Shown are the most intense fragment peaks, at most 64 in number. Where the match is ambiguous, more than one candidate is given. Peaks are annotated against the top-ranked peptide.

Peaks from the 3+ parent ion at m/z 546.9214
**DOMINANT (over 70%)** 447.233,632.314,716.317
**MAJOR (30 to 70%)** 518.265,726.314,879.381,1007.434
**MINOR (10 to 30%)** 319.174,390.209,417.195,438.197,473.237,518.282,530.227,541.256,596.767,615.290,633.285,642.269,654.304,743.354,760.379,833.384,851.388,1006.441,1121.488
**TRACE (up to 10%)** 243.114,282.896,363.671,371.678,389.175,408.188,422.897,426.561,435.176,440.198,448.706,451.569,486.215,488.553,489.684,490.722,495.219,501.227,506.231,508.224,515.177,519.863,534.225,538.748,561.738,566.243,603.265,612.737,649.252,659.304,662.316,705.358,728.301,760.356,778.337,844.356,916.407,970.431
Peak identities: 319.17 y3 | 371.68 y8-H2O(2+) | 390.21 y4 | 440.20 b8(2+) | 447.23 y5 | 473.24 b4 | 490.72 y10(2+) | 495.22 b9-H2O(2+) | 518.27 y6 | 541.26 parent-NH3(3+) | 596.77 b11(2+) | 615.29 y7-NH3 | 632.31 y7 | 642.27 b6-NH3 | 659.30 b6 | 716.32 b7 | 743.35 y8-NH3 | 760.36 y15-H2O(2+) | 760.38 y8 | 851.39 a8 | 879.38 b8 | 1007.43 b9 | 1121.49 b10
Top candidate: TGK(cam)EADGYQNAGASGR
Confidence: favoured, 65%
Other possibilities: (cam)-TGKEADGYQNAGASGR (outside chance, 5%)
The site of the modification is ambiguous.

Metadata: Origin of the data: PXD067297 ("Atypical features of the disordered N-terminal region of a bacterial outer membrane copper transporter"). The sample was sourced from Caulobacter vibrioides NA1000. Experimental condition: strain: NA1000; medium: PYE. Enzyme: trypsin. Which instrument? timsTOF Pro.